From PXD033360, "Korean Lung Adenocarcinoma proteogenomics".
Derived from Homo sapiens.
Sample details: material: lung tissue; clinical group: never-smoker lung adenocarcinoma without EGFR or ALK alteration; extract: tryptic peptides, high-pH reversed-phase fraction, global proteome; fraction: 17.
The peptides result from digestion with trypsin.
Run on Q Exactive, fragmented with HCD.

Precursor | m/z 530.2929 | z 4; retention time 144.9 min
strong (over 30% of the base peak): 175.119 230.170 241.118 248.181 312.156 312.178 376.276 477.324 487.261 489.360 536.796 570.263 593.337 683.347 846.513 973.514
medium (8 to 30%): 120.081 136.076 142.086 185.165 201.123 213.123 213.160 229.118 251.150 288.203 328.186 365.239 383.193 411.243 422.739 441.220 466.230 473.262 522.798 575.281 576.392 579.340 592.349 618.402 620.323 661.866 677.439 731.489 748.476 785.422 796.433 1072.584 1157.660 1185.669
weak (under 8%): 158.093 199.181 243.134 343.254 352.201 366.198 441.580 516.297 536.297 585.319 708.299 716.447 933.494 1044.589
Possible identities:
- [TMT6plex]-TRDELEVIHLIEEHR: 99%
Modifications: a TMT 6/10/11-plex tag on the N-terminus
Elemental formula: C89[13C]4H153N26[15N]O29
Precursor mass error: -0.3 ppm
Bond coverage: 11 of 14
Protein match: RNA-binding protein RO60 (RO60, P10155)
Residues: 238-252
Precursor neutral mass: 2117.142 Da
Order taken from the database: T1-E4
What each peak is: 158.093 (y1-NH3); 175.119 (y1); 185.165 (int. VI-CO); 201.123 (int. EV-CO); 213.160 (int. VI); 229.118 (int. EV); 230.170 (whole tag); 243.134 (int. EL); 251.150 (int. IH); 312.178 (y2); 366.198 (b4++); 422.739 (b5++); 441.220 (y3); 441.580 (b9+++); 487.261 (b6++); 536.796 (b7++); 570.263 (y4); 585.319 (b3-NH3); 593.337 (b8++); 661.866 (b9++); 683.347 (y5); 796.433 (y6); 933.494 (y7); 973.514 (b6); 1044.589 (a7); 1072.584 (b7); 1185.669 (b8)